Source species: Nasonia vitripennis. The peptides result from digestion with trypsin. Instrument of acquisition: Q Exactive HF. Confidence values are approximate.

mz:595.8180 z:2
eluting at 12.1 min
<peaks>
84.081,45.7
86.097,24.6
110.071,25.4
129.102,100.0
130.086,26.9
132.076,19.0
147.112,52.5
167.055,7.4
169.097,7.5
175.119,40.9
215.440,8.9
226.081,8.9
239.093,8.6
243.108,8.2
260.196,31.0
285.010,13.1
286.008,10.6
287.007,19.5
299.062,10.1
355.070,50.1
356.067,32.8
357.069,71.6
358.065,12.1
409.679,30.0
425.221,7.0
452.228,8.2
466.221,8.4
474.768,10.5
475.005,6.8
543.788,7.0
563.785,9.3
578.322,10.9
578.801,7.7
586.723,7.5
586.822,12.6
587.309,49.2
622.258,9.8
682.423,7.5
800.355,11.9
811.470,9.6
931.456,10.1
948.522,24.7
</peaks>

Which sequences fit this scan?
1. NQHEHTALLK | 99%

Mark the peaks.
129.102  y1-H2O
147.112  y1
587.309  parent-NH3++
84.081  K-NH3 immonium
260.196  y2
409.679  b7++
130.086  y1-NH3
110.071  H immonium
948.522  y8
86.097  L/I immonium
474.768  y8++
811.470  y7
226.081  b2-NH3
466.221  b8++
243.108  b2
682.423  y6

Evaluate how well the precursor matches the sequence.
Referenced to the computed m/z of 595.8175, the error is +0.9 ppm.

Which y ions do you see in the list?
y1, y2, y6, y7 and y8.

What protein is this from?
Large ribosomal subunit protein eL33 (A0A7M7QF19), residues 52 to 61.

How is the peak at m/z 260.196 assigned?
m/z 260.196 is labelled y2, which refers to the last 2 residues (LK), charge 1+.